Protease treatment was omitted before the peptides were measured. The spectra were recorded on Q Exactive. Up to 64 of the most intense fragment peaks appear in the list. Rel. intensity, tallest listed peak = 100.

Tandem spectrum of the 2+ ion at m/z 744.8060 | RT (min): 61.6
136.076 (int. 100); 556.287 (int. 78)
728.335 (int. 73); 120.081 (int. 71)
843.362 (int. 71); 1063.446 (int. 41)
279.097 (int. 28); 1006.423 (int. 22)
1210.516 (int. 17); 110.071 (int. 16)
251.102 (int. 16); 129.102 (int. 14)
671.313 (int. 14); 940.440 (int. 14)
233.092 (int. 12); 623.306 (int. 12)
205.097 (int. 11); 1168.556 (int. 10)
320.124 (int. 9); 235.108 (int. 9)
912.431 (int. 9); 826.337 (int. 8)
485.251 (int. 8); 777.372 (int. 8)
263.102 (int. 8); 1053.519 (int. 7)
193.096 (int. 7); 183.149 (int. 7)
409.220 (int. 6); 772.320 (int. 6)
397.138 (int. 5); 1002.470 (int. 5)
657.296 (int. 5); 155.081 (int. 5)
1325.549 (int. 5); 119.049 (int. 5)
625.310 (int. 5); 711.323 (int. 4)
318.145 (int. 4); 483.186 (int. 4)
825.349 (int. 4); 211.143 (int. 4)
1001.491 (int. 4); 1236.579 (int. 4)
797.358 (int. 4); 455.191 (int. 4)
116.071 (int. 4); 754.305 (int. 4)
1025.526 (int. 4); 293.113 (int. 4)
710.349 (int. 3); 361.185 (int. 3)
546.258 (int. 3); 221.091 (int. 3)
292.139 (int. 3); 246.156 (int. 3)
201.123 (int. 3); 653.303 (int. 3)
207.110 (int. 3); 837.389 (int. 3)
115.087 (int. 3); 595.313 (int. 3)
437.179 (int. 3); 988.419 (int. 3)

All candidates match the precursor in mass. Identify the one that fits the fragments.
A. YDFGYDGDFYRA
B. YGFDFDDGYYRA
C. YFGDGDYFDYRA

A, sequence YDFGYDGDFYRA. Matched b and y ion counts: 12 for A, 6 for B and 6 for C.

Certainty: almost certain, 99%
Assigned peaks:
imm. F: 120.081
imm. Y: 136.076
internal GY-28: 193.096
internal FG: 205.097
internal GY: 221.091
internal DF-28: 235.108
y2: 246.156
a2: 251.102
internal DF: 263.102
b2: 279.097
internal DFG: 320.124
y3: 409.220
a4: 455.191
b4: 483.186
y4: 556.287
y5-18: 653.303
y5: 671.313
y6: 728.335
y7-18: 825.349
y7-17: 826.337
y7: 843.362
y8-18: 988.419
y8: 1006.423
y9: 1063.446
y10: 1210.516
y11: 1325.549